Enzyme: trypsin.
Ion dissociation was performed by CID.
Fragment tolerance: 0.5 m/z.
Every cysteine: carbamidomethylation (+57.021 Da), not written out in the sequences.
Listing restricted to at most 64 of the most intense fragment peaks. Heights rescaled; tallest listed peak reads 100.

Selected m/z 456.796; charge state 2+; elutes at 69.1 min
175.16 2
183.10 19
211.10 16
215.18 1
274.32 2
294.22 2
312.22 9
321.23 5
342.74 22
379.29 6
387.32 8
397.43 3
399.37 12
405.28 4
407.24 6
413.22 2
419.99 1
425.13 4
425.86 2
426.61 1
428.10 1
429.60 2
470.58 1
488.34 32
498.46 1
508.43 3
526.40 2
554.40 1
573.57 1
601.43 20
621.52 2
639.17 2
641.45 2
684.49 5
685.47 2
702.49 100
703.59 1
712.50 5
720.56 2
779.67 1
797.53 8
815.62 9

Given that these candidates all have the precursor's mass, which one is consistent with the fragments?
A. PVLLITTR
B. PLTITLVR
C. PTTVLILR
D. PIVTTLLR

Answer: B (PLTITLVR). The number of matched b and y ions is 2 for A, 12 for B, 3 for C and 4 for D.

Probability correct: 99%
Peak identities: {"y6": 702.49, "y4": 488.34, "y6-H2O++": 342.74, "y5": 601.43, "a2": 183.10, "b2": 211.10, "y7-H2O++": 399.37, "b3": 312.22, "y7": 815.62, "y7-H2O": 797.53, "y3": 387.32, "b4-H2O": 407.24, "y6-H2O": 684.49, "b5-H2O": 508.43, "b5": 526.40, "b3-H2O": 294.22, "b6-H2O": 621.52, "y2": 274.32, "y1": 175.16, "y6 M+1": 703.59}